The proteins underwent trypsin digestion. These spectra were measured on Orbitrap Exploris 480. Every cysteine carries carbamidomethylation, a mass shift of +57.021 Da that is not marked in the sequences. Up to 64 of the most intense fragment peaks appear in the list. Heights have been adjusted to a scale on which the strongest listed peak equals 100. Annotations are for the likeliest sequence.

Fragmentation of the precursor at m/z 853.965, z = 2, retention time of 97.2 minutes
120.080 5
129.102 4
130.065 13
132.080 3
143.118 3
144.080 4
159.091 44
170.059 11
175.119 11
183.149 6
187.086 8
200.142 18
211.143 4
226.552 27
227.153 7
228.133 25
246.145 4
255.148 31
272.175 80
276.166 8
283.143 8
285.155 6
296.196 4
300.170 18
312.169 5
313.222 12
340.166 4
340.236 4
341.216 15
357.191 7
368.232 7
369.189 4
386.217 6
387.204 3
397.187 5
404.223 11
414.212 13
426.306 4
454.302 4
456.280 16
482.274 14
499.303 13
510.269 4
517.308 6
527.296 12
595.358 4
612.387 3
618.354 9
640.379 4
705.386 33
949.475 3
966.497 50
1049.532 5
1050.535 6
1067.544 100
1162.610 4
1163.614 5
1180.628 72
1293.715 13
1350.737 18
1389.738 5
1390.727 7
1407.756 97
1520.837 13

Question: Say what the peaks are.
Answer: 175.119: y1, 276.166: y2, 404.223: y3, 517.308: y4, 618.354: y5, 705.386: y6, 966.497: y8, 1067.544: y9, 1180.628: y10, 1293.715: y11, 1350.737: y12, 1407.756: y13, 1520.837: y14, 300.170: b2, 357.191: b3, 414.212: b4, 527.296: b5, 640.379: b6, 386.217: y3-18, 949.475: y8-17, 1049.532: y9-18, 1162.610: y10-18, 1389.738: y13-18, 1390.727: y13-17, 272.175: a2, 499.303: a5, 612.387: a6, 228.133: internal-LGG, 341.216: internal-LGGL, 120.080: imm. F, 159.091: imm. W, 1050.535: y9-18+i, 1163.614: y10-18+i

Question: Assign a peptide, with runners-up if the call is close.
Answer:
1. WLGGLLTNFSTIQTR - confident, 99%

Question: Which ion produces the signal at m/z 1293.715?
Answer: You are looking at y11 at m/z 1293.715, which corresponds to the last 11 residues (LLTNFSTIQTR), charge 1+.